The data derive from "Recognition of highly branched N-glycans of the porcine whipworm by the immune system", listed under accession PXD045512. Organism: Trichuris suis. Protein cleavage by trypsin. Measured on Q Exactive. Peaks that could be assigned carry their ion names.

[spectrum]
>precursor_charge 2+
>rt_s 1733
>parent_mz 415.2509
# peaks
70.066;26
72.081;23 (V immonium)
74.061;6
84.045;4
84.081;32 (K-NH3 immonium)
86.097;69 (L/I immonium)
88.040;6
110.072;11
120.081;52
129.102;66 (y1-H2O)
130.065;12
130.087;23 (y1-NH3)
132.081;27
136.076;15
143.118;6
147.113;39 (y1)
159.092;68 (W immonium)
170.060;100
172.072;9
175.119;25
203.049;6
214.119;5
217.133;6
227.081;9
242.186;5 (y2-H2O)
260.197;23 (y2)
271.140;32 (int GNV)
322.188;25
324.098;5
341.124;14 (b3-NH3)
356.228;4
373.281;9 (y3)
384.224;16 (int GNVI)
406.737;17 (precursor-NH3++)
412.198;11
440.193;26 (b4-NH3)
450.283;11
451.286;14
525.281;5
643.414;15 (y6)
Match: WGNVILK (0.99)
Modified residues: none; Formula: C40H64N10O9; Intensity explained: 54%; Cleavages seen: 4 of 6; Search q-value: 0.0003; Measured neutral mass: 828.487 Da